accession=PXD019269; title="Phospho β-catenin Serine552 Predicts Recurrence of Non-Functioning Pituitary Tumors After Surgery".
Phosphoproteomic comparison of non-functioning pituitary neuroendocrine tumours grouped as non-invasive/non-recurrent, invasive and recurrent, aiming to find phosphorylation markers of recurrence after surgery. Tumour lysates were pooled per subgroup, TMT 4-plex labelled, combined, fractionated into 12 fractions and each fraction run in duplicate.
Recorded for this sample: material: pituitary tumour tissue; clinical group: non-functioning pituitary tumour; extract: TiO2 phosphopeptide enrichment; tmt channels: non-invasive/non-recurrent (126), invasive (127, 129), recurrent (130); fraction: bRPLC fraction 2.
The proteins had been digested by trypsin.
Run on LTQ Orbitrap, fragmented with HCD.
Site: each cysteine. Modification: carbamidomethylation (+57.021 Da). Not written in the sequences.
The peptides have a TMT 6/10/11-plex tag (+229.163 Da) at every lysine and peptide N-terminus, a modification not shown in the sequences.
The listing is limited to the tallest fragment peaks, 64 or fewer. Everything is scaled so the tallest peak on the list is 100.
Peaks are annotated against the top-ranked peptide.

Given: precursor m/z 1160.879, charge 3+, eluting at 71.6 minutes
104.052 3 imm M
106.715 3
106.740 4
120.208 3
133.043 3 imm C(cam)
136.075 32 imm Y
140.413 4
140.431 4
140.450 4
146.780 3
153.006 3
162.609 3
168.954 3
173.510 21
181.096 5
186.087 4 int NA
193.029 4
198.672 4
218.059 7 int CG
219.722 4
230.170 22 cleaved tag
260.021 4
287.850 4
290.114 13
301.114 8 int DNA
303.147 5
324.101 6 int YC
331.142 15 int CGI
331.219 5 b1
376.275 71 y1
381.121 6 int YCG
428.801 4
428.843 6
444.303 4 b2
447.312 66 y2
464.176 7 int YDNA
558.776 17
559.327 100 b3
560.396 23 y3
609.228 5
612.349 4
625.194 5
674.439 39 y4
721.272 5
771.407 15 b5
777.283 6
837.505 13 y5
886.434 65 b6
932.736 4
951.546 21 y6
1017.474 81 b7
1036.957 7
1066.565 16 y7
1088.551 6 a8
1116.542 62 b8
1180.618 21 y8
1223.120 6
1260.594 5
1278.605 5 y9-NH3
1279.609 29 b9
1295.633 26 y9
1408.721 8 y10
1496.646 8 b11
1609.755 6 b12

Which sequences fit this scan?
TLDPDDMVYCGIYDNALDNDNYNLAK
Estimated probability: 0.99

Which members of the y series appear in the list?
y1, y2, y3, y4, y5, y6, y7, y8, y9 and y10.

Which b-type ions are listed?
b1, b2, b3, b5, b6, b7, b8, b9, b11 and b12.